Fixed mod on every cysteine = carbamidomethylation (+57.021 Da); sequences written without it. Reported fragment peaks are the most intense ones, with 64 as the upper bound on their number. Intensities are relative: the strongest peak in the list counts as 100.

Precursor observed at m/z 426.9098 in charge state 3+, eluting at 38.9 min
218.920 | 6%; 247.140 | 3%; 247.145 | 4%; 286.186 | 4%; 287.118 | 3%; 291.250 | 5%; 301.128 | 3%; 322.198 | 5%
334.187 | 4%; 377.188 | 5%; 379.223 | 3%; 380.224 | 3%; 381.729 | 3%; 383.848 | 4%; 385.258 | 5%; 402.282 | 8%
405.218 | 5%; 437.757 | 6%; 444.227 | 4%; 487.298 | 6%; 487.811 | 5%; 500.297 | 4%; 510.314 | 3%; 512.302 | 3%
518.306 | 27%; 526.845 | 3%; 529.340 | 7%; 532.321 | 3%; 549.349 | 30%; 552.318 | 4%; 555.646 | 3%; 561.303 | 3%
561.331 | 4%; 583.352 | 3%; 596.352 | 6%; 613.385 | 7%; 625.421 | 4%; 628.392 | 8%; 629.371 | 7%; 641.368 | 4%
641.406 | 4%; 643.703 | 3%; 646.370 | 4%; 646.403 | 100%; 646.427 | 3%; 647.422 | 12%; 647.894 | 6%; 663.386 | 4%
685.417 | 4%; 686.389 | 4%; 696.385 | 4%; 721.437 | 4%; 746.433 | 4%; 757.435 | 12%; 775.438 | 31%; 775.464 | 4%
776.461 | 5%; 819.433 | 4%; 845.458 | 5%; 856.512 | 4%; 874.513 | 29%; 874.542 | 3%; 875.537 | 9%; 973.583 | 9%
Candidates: {"SAFVVEPFVRK": "high"}
PTMs: none
Calculated monoisotopic mass: 1277.7132 Da
Bond coverage: 7 of 10
Neutral mass: 1277.708 Da
Order not fixed by the main ion series: A2-F3, V9-K11
Peak assignments: 247.145 [int FV] | 286.186 [y2-17] | 379.223 [y6-18^2] | 385.258 [y3-17] | 402.282 [y3] | 405.218 [b4] | 437.757 [y7^2] | 487.298 [y8^2] | 500.297 [int PFVR] | 532.321 [y4-17] | 549.349 [y4] | 552.318 [y9-17^2] | 596.352 [y10^2] | 629.371 [y5-17] | 646.403 [y5] | 757.435 [y6-18] | 775.438 [y6] | 856.512 [y7-18] | 874.513 [y7] | 973.583 [y8]

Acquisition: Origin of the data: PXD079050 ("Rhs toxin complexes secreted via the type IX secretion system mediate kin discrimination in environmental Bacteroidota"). Source species: Chryseobacterium nematophagum. Sample conditions: material: culture supernatant (secreted proteins); time: overnight culture; extract: TCA precipitation. The proteins had been digested by trypsin. Data were collected on timsTOF HT.